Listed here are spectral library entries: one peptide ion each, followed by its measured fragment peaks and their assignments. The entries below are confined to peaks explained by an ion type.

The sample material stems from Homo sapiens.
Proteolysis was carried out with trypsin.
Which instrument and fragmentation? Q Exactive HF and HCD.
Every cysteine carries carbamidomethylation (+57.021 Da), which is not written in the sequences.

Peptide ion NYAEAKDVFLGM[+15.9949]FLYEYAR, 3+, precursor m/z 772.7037
120.081	63	immonium F
136.076	37	immonium Y
175.119	27	y1
250.119	79	a2
278.113	39	b2
349.151	11	b3
409.220	22	y3
538.261	22	y4
701.323	100	y5
814.412	56	y6
891.422	27	b8
961.480	48	y7
1038.489	10	b9
1101.540	39	y18^2+
1165.533	24	y9
P(correct): 99%

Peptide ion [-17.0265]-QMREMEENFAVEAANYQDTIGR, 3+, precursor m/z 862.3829
120.081	75	immonium F
229.117	19	internal VE
232.140	32	y2
300.155	12	internal AVE
446.272	25	y4
459.179	11	b7^2+
516.200	17	b8^2+
561.297	26	y5
589.732	78	b9^2+
625.250	44	b10^2+
659.266	16	b5
674.782	11	b11^2+
675.284	11	b11^2+ M+1
689.361	43	y6
788.306	26	b6
852.419	45	y7
917.343	20	b7
966.463	72	y8
1020.481	19	y9-17
1031.387	96	b8
1037.498	73	y9
1108.538	51	y10
1178.457	39	b9
1220.557	17	y11-17
1237.580	59	y11
1249.495	100	b10
1336.648	28	y12
1348.562	34	b11
1477.606	20	b12
P(correct): 99%